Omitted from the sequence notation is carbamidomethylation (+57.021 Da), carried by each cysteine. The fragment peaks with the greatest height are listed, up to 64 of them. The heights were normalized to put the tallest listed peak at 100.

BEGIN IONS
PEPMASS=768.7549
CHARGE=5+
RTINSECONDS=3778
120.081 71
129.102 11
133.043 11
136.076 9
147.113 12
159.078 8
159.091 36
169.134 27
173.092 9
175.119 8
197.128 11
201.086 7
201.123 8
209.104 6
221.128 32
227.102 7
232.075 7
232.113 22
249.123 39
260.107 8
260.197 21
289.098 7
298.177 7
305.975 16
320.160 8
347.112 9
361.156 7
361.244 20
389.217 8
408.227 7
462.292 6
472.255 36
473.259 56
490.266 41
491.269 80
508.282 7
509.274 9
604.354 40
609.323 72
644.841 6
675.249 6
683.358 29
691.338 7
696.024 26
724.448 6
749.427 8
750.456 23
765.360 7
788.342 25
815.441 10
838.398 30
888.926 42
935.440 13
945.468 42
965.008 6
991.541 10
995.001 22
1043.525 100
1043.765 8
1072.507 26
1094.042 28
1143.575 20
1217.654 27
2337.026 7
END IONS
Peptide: AEWCQIFDGTDACVTPVLTFEEVVHHDHNKER
Confidence in the match: probable, 90%
Modified residues: only the fixed ones
Monoisotopic mass: 3838.7468 Da
Precursor error: -2.3 ppm
Explained intensity: 61%
Taxon: Homo sapiens
Observed mass: 3838.738 Da
Order not shown by the fragments: A1-E2, W3-Q5, F7-C13, F20-V24, H26-D27, H28-E31
Assignments:
  1043.525 y17++
  120.081 F immonium
  473.259 VVHH internal
  945.468 y15++
  888.926 y14++
  249.123 TF internal
  159.091 W immonium
  221.128 TF-CO internal
  838.398 y13++
  683.358 y5
  1094.042 y18++
  169.134 PV-CO internal
  696.024 y17+++
  1072.507 y8
  788.342 b6
  232.113 CV-CO internal
  995.001 y16++
  1143.575 y19++
  935.440 y7
  197.128 PV internal
  133.043 C(cam) immonium
  173.092 a2
  260.107 CV internal
  389.217 QIF internal
  201.123 VT internal
  175.119 y1
  159.078 GT internal
  232.075 AC internal
  298.177 VTP internal
  361.156 CVT internal
  289.098 CQ internal
  691.338 y11-H2O++
  201.086 b2
  765.360 prec-NH3^5
  675.249 b5

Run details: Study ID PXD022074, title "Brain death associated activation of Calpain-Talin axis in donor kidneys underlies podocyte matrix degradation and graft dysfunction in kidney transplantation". Derived from Homo sapiens. Sample details: run type: fraction series; material: kidney cortex biopsy, pooled; fraction: gel slice 15. The proteins were cleaved with trypsin. The instrument was Q Exactive HF.